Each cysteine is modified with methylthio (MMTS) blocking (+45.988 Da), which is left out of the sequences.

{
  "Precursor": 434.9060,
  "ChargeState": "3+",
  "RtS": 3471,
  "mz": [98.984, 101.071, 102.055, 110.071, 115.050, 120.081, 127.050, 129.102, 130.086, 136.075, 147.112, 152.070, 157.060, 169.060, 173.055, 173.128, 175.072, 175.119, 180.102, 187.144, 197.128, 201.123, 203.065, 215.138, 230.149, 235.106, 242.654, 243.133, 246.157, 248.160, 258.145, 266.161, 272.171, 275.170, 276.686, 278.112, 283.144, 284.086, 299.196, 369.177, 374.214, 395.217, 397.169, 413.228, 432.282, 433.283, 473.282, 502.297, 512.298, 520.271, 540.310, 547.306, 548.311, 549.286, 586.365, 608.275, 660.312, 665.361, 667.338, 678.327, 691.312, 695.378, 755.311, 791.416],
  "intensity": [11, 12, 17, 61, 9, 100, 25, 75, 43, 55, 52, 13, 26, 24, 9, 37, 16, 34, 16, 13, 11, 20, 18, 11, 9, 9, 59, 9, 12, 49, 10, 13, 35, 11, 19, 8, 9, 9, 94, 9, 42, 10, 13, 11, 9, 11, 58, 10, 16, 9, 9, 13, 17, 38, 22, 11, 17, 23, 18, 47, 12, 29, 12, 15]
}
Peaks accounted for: 147.11: y1 +K, 248.16: y2 +T, 549.29: y5 +DSV, 678.33: y6 +E, 791.42: y7 +L, 266.16: b2 +HK, 413.23: b3 +F, 512.30: b4 +V, 129.10: y1-H2O, 130.09: y1-NH3, 230.15: y2-H2O, 660.31: y6-H2O, 395.22: b3-H2O, 102.06: E immonium, 110.07: H immonium, 120.08: F immonium
Candidates, best first:
1) HKFVLEDSVTK | 99%
Error: -1.4 ppm
Intensity explained: 37%
Bond coverage: 7 of 10
Protein match: Ribosome assembly protein SQT1 (SQT1, P35184)
Measured neutral mass: 1301.696 Da
Stretches of unproven order: H1-K2, D7-V9

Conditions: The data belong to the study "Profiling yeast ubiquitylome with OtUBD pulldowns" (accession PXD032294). The sample comes from Saccharomyces cerevisiae. Experimental condition: material: whole cell lysate, affinity pulldown eluate; medium: YPD; time: mid-exponential phase. The peptides come from proteins digested with trypsin. The measurements were made on Q Exactive.